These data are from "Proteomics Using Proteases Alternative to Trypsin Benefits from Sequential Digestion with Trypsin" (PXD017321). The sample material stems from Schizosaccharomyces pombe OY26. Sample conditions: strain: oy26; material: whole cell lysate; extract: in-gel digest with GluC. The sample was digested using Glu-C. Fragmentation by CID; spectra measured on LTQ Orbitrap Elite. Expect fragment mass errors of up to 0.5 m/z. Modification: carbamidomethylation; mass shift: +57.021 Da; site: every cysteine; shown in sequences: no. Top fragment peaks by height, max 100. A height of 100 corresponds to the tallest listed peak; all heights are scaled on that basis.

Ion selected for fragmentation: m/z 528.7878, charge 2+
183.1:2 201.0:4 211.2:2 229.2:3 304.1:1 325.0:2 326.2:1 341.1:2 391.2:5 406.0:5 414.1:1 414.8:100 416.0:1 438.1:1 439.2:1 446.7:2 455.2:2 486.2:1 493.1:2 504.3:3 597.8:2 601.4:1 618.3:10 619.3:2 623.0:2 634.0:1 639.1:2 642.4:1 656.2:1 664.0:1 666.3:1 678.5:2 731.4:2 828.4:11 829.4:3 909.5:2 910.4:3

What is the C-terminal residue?
Residue: glutamate (E).

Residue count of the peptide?
A total of 9 residues.

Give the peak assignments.
y3 +SRE 391.2, y4 +L 504.3, y5 +N 618.3, y7 +PL 828.4, y7(2+) 414.8, b2 +DL 229.2, a2 201.0, y5 iso1 619.3, y7 iso1 829.4

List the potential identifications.
DLPLNLSRE (prob. 0.99)

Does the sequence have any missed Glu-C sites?
Missed cleavages: none.

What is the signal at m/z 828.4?
m/z 828.4 is assigned as y7, that is, the last 7 residues (PLNLSRE), charge 1+.